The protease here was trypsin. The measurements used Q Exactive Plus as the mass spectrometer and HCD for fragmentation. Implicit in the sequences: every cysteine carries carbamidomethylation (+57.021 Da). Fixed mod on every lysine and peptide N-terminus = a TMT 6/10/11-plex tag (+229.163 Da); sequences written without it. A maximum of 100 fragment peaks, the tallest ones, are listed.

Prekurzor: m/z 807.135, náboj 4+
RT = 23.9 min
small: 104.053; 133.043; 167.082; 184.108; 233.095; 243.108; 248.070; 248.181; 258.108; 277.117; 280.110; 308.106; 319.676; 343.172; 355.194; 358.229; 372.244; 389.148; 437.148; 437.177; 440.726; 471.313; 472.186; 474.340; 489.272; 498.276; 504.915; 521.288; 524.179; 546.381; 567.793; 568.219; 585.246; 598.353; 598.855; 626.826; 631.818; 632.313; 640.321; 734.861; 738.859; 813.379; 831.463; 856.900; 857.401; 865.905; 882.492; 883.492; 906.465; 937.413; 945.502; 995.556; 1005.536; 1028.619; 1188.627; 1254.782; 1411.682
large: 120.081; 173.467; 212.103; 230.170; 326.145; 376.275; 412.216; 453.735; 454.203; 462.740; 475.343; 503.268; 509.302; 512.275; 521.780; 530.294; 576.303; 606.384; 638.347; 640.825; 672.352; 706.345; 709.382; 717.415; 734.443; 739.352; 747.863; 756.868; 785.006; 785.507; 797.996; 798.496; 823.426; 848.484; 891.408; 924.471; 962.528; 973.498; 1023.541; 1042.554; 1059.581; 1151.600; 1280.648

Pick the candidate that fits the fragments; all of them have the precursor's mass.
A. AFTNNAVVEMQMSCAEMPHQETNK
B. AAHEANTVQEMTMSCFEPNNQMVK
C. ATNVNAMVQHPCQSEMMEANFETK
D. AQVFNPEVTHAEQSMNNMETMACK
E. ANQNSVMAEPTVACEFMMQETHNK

AAHEANTVQEMTMSCFEPNNQMVK, labeled B. Looking at matched b and y ions, we get 1 for A, 30 for B, 1 for C, 2 for D and 1 for E.

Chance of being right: 0.99
Peak labels: imm M 104.05; imm F 120.08; imm C(cam) 133.04; int(PN-CO) 184.11; int(PN) 212.10; cleaved tag 230.17; int(MT) 233.10; int(NQ) 243.11; int(SC) 248.07; int(QE) 258.11; int(FE) 277.12; int(CF-CO) 280.11; int(CF) 308.11; b4^2 319.68; int(PNN) 326.15; b5^2 355.19; b2 372.24; y1 376.28; int(QEM) 389.15; b6^2 412.22; int(CFE) 437.15; b7-H2O^2 453.74; int(PNNQ) 454.20; b7^2 462.74; y2 475.34; b8-H2O^2 503.27; b3 509.30; b8^2 512.28; y7-NH3^2 521.78; int(SCFE) 524.18; y7^2 530.29; b9-NH3^2 567.79; b9^2 576.30; int(PNNQM) 585.25; y3 606.38; b10-H2O^2 631.82; b10-NH3^2 632.31; b4 638.35; b10^2 640.83; b11^2 706.35; b5 709.38; y4-NH3 717.42; y4 734.44; y10-H2O^2 739.35; b12-H2O^2 747.86; b12^2 756.87; b13-H2O^2 813.38; b6 823.43; y5-NH3 831.46; y5 848.48; b14-H2O^2 856.90; y12^2 857.40; b14^2 865.91; b7-H2O 906.47; b7 924.47; b15-NH3^2 937.41; y6-NH3 945.50; y6 962.53; b8-H2O 1005.54; b8 1023.54; y7-NH3 1042.55; y7 1059.58; b9 1151.60; y8 1188.63; b10 1280.65; b11 1411.68